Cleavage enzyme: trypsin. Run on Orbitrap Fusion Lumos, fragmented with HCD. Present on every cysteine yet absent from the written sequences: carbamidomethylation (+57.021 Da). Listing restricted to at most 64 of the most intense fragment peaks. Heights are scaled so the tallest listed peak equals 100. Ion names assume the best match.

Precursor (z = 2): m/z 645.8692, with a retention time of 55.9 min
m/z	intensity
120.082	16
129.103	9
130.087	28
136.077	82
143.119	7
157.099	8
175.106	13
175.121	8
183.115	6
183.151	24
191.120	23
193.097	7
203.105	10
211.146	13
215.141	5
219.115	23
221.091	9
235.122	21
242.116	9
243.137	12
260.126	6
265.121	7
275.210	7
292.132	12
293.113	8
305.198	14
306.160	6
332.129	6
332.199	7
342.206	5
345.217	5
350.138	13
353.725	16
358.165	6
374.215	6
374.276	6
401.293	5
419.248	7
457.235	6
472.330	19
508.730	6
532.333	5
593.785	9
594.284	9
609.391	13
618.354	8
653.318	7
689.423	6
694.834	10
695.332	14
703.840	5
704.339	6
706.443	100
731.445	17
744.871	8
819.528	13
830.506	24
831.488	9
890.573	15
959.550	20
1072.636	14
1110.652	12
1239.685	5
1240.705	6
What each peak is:
y2 +KK	275.210
y3 +V	374.276
y5 +ED	618.354
y6 +I	731.445
y7 +V	830.506
y8 +E	959.550
y9 +L	1072.636
b2 +AF	219.115
b3 +L	332.199
y1-H2O	129.103
y1-NH3	130.087
a2	191.120
int(LEV)	342.206
int(IED)	358.165
int(VIED)	457.235
Imm-F	120.082
Sequences that fit:
  AFLEVIEDVKK (confidence 0.90)
Monoisotopic mass: 1289.7231 Da | Precursor error: +0.6 ppm | Cleavages seen: 7 of 10 | Order not fixed by the main ion series: A1-F2, E7-D8